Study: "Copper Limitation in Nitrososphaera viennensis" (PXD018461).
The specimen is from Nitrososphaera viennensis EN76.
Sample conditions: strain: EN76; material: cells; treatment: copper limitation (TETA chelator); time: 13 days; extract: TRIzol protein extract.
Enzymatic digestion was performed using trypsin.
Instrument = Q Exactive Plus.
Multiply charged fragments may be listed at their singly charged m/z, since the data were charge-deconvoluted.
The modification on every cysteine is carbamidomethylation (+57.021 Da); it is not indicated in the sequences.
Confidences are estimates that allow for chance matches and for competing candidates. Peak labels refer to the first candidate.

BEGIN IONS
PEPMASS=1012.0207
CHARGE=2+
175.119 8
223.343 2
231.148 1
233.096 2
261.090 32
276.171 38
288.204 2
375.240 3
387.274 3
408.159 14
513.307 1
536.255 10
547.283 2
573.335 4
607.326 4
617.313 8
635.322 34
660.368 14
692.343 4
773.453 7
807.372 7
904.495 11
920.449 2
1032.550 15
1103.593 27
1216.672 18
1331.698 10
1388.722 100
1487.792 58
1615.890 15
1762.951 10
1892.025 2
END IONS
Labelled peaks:
y1	175.119
a2	233.096
b2	261.090
int FK	276.171
y2	288.204
int FKV	375.240
y3	387.274
b3	408.159
b4	536.255
y5	573.335
a5	607.326
b5-H2O	617.313
b5	635.322
y6	660.368
b6	692.343
y7	773.453
b7	807.372
y8	904.495
b8	920.449
y9	1032.550
y10	1103.593
y11	1216.672
y12	1331.698
y13	1388.722
y14	1487.792
y15	1615.890
y16	1762.951
Candidate sequences:
1. MEFKVGDLAQMLSGEVLR (confident)
Mods: none
Formula: C88H147N23O27S2
Monoisotopic mass: 2022.0278 Da
Mass error: -0.5 ppm
Cleavages seen: 15 of 17
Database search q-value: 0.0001
Taxon: Nitrososphaera viennensis
Precursor neutral mass: 2022.027 Da
Order not shown by the fragments: M1-E2, G14-E15